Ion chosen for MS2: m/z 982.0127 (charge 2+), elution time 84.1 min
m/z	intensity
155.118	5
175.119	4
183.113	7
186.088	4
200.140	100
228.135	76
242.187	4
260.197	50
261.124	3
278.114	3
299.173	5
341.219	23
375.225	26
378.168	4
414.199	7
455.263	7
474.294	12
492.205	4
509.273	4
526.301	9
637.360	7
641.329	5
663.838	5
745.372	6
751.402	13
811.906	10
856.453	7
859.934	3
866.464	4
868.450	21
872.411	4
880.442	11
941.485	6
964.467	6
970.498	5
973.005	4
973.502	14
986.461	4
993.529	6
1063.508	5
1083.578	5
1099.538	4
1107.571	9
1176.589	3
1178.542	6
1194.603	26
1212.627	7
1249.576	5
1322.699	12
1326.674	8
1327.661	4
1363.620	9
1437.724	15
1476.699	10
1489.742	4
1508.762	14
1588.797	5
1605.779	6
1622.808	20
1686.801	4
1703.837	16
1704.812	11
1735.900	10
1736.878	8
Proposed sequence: NILNADKSNLENYVDIK - 99%
PTMs: none
Molecular formula: C85H139N23O30
Monoisotopic mass: 1962.0058 Da
Explained intensity: 85%
Bonds covered: 14 of 16
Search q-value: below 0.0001
Neutral mass: 1962.011 Da
Order not fixed by the main ion series: N1-I2, I16-K17
Annotation: 186.088 internal-NA, 200.140 a2, 228.135 b2, 242.187 y2-H2O, 260.197 y2, 278.114 internal-NY, 299.173 internal-LNA, 341.219 b3, 375.225 y3, 378.168 internal-YVD, 414.199 internal-LNAD, 455.263 b4, 474.294 y4, 509.273 b5-NH3, 526.301 b5, 637.360 y5, 641.329 b6, 663.838 b12(2+), 745.372 b13(2+), 751.402 y6, 811.906 y14(2+), 856.453 b8, 859.934 y15-NH3(2+), 868.450 y15(2+), 880.442 y7, 970.498 b9, 973.005 prec-H2O(2+), 973.502 prec-NH3(2+), 993.529 y8, 1083.578 b10, 1107.571 y9, 1176.589 y10-H2O, 1194.603 y10, 1212.627 b11, 1322.699 y11, 1326.674 b12, 1437.724 y12, 1489.742 b13, 1508.762 y13, 1588.797 b14, 1605.779 y14-NH3, 1622.808 y14, 1686.801 b15-NH3, 1703.837 b15, 1735.900 y15

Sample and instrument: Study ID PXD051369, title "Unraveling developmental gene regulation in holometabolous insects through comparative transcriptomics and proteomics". Biological source: Bombyx mori. Digested with trypsin. For these measurements the instrument was Orbitrap Exploris 480 and fragmentation was done by HCD.